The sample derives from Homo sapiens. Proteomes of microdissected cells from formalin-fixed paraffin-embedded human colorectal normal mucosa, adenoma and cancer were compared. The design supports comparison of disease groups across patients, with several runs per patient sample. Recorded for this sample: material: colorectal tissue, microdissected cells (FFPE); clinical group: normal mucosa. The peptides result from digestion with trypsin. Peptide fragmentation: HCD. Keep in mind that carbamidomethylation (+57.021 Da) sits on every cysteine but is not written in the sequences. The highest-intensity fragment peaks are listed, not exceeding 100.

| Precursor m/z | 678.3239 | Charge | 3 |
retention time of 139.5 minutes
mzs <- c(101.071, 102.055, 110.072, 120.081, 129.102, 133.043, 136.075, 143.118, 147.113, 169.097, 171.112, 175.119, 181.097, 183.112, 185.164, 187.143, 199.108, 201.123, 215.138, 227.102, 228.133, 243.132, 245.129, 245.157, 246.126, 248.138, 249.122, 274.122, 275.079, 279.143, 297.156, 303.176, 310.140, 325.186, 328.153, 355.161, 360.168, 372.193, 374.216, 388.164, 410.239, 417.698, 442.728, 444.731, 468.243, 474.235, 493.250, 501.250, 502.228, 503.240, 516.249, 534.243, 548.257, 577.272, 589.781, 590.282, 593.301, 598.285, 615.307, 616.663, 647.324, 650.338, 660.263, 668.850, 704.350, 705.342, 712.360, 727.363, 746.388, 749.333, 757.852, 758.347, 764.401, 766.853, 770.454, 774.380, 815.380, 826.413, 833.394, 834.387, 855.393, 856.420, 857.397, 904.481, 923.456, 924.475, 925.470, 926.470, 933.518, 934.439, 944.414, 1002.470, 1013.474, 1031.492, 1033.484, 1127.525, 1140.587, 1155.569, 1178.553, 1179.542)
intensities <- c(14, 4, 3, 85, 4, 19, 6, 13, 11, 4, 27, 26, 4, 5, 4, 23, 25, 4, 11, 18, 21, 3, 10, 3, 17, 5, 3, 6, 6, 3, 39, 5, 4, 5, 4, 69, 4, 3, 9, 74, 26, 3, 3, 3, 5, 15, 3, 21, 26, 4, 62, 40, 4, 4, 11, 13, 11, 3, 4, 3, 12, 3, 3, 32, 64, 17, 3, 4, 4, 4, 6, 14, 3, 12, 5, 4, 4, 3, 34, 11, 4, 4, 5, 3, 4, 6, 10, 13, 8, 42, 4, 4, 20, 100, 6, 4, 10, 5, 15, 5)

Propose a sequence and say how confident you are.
{"INCIPEQFPTEGICAQR": "99%"}

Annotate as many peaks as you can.
- immonium Q, 101.071
- immonium E, 102.055
- immonium F, 120.081
- immonium C(cam), 133.043
- int(GI-CO), 143.118
- int(GI), 171.112
- y1, 175.119
- int(PT-H2O), 181.097
- int(PT), 199.108
- int(PE), 227.102
- b2, 228.133
- int(FP), 245.129
- int(CI-CO), 246.126
- int(CI), 274.122
- int(NC), 275.079
- y2, 303.176
- int(PEQ), 355.161
- a3, 360.168
- y3, 374.216
- b3, 388.164
- int(IPEQ), 468.243
- int(QFPT), 474.235
- b4, 501.250
- int(PEQF), 502.228
- y9²⁺, 516.249
- y4, 534.243
- y10²⁺, 589.781
- y10²⁺+i, 590.282
- y5, 647.324
- y6, 704.350
- y13-H2O²⁺, 757.852
- y13-NH3²⁺, 758.347
- y13²⁺, 766.853
- y7-H2O, 815.380
- y7, 833.394
- b7, 855.393
- y8, 934.439
- b8, 1002.470
- y9-H2O, 1013.474
- y9, 1031.492
- y10, 1178.553

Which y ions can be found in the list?
y1, y2, y3, y4, y5, y6, y7, y8, y9, y10 and y13.

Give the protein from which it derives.
Sucrase-isomaltase, intestinal (SI, P14410), residues 75 to 91.

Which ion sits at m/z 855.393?
The annotation at m/z 855.393 is b7, which stands for the first 7 residues (INCIPEQ), charge 1+.

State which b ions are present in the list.
b2, b3, b4, b7 and b8.